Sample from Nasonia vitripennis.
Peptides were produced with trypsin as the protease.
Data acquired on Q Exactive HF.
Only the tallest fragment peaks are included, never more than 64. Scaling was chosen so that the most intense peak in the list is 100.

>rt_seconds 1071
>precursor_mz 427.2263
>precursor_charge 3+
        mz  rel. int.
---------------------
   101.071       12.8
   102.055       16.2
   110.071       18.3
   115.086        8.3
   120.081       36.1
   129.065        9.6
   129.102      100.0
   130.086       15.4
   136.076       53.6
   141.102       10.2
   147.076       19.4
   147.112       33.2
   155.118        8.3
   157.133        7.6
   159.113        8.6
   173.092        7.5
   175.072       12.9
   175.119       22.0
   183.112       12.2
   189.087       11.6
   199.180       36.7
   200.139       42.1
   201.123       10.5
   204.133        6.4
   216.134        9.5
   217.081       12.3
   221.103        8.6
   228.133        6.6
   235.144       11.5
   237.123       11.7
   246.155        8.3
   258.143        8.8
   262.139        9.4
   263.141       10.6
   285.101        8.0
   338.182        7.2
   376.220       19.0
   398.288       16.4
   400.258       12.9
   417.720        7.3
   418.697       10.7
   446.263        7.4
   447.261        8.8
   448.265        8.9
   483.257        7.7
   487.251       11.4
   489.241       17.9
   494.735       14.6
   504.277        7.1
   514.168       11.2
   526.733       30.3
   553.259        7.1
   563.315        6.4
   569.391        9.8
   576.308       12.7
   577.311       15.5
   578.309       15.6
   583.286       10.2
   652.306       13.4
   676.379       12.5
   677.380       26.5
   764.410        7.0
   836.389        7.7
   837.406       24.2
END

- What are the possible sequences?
  NLSKGEFQTQK, firm, 99%

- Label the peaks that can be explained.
  101.071  imm. Q
102.055  imm. E
120.081  imm. F
129.102  y1-H2O
130.086  y1-NH3
147.112  y1
200.139  a2
228.133  b2
258.143  y2-NH3
376.220  y3
483.257  y8++
487.251  y4-NH3
494.735  b9-NH3++
504.277  y4
837.406  y7

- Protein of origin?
  Importin subunit alpha (A0A7M7Q0I1), residues 379 to 389; it is shared, with other genes numbering 1.